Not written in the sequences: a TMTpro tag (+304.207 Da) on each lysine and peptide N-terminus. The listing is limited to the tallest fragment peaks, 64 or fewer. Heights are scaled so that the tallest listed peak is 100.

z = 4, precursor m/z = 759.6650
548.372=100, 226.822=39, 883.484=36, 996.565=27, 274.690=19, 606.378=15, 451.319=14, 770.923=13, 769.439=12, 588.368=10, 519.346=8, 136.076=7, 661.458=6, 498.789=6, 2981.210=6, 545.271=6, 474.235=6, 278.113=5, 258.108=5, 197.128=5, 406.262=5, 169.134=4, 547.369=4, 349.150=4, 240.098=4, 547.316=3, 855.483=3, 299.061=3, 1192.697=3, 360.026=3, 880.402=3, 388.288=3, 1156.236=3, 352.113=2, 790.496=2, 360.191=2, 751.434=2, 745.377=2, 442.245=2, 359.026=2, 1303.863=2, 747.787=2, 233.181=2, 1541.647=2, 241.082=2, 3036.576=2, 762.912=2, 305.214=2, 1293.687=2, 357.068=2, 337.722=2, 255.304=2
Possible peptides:
  TISYNLPVYNAFGMIEQEIPK | near certain
Theoretical neutral mass: 3034.6335 Da
Error: -0.8 ppm
Precursor neutral mass: 3034.631 Da
Order not shown by the fragments: P7-V8, Y9-Q17
Fragment assignments: 136.076 (imm(Y)), 169.134 (int PV-CO), 197.128 (int PV), 240.098 (int EQ-H2O), 258.108 (int EQ), 274.690 (y2^2), 278.113 (int YN), 305.214 (cleaved tag), 349.150 (int YNA), 360.191 (int PVY), 406.262 (b1), 451.319 (y1), 474.235 (int PVYN), 519.346 (b2), 545.271 (int PVYNA), 548.372 (y2), 588.368 (b3-H2O), 606.378 (b3), 661.458 (y3), 751.434 (b4-H2O), 769.439 (b4), 790.496 (y4), 883.484 (b5), 996.565 (b6), 1192.697 (b8)

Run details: The proteins underwent trypsin digestion. Acquisition was done on Orbitrap Fusion Lumos.